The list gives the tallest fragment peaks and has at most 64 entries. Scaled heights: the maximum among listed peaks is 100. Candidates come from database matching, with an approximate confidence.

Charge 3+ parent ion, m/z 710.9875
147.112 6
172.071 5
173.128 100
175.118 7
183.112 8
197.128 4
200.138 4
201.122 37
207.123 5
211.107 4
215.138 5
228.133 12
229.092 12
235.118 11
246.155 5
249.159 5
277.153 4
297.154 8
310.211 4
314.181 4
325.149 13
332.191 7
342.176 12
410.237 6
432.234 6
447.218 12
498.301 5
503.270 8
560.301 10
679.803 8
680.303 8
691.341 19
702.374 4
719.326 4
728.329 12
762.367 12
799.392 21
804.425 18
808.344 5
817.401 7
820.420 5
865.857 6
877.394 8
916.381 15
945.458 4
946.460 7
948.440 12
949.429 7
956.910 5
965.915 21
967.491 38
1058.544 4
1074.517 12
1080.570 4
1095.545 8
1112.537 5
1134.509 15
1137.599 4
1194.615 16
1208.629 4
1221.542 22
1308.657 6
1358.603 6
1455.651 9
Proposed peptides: {"SIVTDC(+57.02)PHSWADC(+57.02)VAWAR": 0.99}
Calculated mass: 2129.9411 Da
Precursor mass error: -0.2 ppm
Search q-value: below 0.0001
Source protein: E1 ubiquitin-activating enzyme (uba1, A0A671UQN0)
Location: 727-744
Species: Sparus aurata
Measured neutral mass: 2129.941 Da
Marked peaks:
173.128: a2
175.118: y1
183.112: b2-H2O
201.122: b2
207.123: int(PH-CO)
235.118: int(PH)
246.155: y2
432.234: y3
503.270: y4
679.803: y11²⁺
680.303: y11²⁺ 13C
719.326: y12-H2O²⁺
728.329: y12²⁺
762.367: y6
808.344: y13²⁺
865.857: y14²⁺
877.394: y7
916.381: y15²⁺
948.440: y8
956.910: y16-H2O²⁺
965.915: y16²⁺
1134.509: y9
1221.542: y10
1358.603: y11
1455.651: y12

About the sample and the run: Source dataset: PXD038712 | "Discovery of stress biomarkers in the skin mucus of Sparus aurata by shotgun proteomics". The sample is from Sparus aurata. Sample details: material: skin mucus; treatment: hypoxia. Proteins were digested with trypsin. Instrument | Q Exactive.